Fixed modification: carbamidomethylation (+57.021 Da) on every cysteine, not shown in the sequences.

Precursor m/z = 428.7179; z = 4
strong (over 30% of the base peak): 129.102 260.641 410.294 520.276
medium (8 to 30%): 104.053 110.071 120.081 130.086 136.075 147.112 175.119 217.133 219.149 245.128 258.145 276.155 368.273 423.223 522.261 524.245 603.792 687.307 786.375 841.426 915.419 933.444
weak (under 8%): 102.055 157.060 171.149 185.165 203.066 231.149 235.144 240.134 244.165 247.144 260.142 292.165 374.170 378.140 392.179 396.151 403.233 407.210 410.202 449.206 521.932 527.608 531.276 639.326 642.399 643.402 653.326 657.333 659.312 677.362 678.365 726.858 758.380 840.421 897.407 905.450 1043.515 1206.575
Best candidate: MKFVYKEEHPFEK - 99%
PTMs: none
Formula: C81H118N18O21S
Precursor error: -0.9 ppm
Matched intensity: 70%
Observed mass: 1710.842 Da
Residues whose order the peaks leave open: none
Matched peaks:
* 102.055 = immonium E
* 104.053 = immonium M
* 110.071 = immonium H
* 120.081 = immonium F
* 129.102 = y(1)-18
* 130.086 = y(1)-17
* 136.075 = immonium Y
* 147.112 = y(1)
* 219.149 = internal FV-28
* 245.128 = b(4)-17(2+)
* 247.144 = internal FV
* 258.145 = y(2)-18
* 260.142 = b(2)
* 260.641 = y(4)(2+)
* 276.155 = y(2)
* 292.165 = internal YK
* 374.170 = internal PFE
* 378.140 = internal EEH-18
* 396.151 = internal EEH
* 407.210 = b(3)
* 423.223 = y(3)
* 449.206 = y(7)-18(2+)
* 520.276 = y(4)
* 522.261 = y(8)(2+)
* 524.245 = internal KEEH
* 527.608 = y(12)(3+)
* 603.792 = y(9)(2+)
* 639.326 = y(5)-18
* 653.326 = y(10)(2+)
* 657.333 = y(5)
* 726.858 = y(11)(2+)
* 786.375 = y(6)
* 897.407 = y(7)-18
* 915.419 = y(7)
* 1043.515 = y(8)
* 1206.575 = y(9)

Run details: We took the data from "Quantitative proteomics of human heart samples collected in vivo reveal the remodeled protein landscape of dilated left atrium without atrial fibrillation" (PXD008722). The sample under study is from Homo sapiens. The sample: material: right atrium biopsy; clinical group: mitral valve regurgitation; fraction: 3. Proteins were subjected to digestion with trypsin. Mass spectrometer: Q Exactive. Fragmentation method: HCD.